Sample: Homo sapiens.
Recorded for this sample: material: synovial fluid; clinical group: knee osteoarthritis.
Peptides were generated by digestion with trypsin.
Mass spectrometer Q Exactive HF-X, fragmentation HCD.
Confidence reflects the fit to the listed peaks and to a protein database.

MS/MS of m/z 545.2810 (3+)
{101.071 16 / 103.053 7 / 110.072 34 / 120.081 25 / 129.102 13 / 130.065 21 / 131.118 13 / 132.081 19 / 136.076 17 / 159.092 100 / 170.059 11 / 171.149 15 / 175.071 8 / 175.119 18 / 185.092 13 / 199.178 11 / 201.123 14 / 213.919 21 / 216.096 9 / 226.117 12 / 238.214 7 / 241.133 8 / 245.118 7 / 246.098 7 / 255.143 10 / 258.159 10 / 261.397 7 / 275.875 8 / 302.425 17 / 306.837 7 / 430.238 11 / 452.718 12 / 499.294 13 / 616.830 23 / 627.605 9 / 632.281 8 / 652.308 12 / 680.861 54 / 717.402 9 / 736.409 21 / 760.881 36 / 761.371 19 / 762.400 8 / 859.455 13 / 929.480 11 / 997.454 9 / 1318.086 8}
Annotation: 175.119 y1 +R; 499.294 y5; 717.402 y7 +AF; 929.480 y9 +PD; 616.830 y11++ +FR; 680.861 y12++ +Q; 760.881 y13++ +C(cam); 255.143 y2-NH3; 101.071 immonium Q; 120.081 immonium F
Proposed peptide: LC(cam)QFRPDAFGGLPR
Confidence: 99%
Could also be: none close
PTMs: carbamidomethylation on C2
Molecular formula: C73H112N22O19S
Calculated monoisotopic mass: 1632.8195 Da
Backbone bonds with an ion: 7 of 13
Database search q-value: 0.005
Precursor neutral mass: 1632.821 Da
Specificity: one end was not made by the enzyme
Order taken from the database: F4-R5, P6-D7, A8-F9, G10-P13